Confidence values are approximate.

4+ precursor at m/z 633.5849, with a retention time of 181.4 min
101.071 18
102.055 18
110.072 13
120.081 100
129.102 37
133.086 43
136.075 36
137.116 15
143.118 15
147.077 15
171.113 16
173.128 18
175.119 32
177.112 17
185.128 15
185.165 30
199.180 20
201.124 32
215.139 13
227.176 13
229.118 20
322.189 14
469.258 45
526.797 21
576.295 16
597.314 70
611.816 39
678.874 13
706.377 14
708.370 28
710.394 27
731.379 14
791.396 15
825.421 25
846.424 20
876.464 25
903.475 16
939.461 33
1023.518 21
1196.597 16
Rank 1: KHVEDVPAFQALGSLNDLQFFR
Estimated confidence: 99%
Other contenders: none
Mods: none
Monoisotopic mass: 2530.2969 Da
Error: +5.4 ppm
Bond coverage: 13 of 21
Organism: Homo sapiens
Observed mass: 2530.310 Da
Order not fixed by the main ion series: K1-V6, P7-A8, G13-L15
Peak assignments: 101.071 = imm Q | 102.055 = imm E | 110.072 = imm H | 120.081 = imm F | 143.118 = internal LG-CO | 171.113 = internal LG | 173.128 = internal SL-CO | 175.119 = y1 | 185.128 = internal AL | 201.124 = internal SL | 229.118 = internal VE | 322.189 = y2 | 469.258 = y3 | 576.295 = b10++ | 597.314 = y4 | 611.816 = b11++ | 708.370 = b6 | 710.394 = y5 | 731.379 = b14-H2O++ | 825.421 = y6 | 876.464 = b8 | 903.475 = y16-H2O++ | 939.461 = y7 | 1023.518 = b9 | 1196.597 = y10

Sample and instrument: Sample origin: Homo sapiens. Sample details: material: FFPE prostate tissue; extract: whole cell protein extract; method: super-SILAC spike-in, SAX fractionation, Q Exactive. Fragmentation was done with HCD.